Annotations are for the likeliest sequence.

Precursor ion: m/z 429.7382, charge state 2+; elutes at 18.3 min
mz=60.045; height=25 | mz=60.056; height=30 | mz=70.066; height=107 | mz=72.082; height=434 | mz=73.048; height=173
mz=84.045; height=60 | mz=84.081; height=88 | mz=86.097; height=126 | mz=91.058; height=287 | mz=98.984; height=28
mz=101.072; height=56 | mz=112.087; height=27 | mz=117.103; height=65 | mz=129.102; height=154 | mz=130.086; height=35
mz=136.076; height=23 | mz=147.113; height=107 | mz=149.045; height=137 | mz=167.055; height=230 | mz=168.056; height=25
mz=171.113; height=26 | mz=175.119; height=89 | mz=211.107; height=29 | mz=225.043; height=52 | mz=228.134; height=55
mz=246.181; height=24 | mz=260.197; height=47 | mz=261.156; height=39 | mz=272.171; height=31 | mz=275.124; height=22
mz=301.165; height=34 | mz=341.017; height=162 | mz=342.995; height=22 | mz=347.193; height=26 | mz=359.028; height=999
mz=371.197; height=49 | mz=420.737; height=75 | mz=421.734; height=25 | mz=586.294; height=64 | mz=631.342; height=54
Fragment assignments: 147.11 -> y(1) +K; 261.16 -> y(2) +N; 631.34 -> y(5) +ELQ; 228.13 -> b(2) +VQ; 129.10 -> y(1)-H2O; 130.09 -> y(1)-NH3; 371.20 -> y(6)-H2O^2+; 211.11 -> b(2)-NH3; 420.74 -> prec-H2O^2+; 72.08 -> imm V; 84.05 -> imm E-H2O; 84.08 -> imm K-NH3; 86.10 -> imm L/I; 101.07 -> imm Q
Candidates, best first:
  VQELQNK [likely, 70%]
  VQEIQNK [unlikely, 25%]
I/L variants: identical fragment masses.
Measured neutral mass: 857.462 Da

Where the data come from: The sample analysed here came from Homo sapiens. Sample conditions: strain: HEK293; material: cell lysate; extract: GFP-Trap affinity pull-down. The enzyme used for digestion was trypsin. The mass spectrometer used was Q Exactive HF-X, with HCD as the fragmentation method.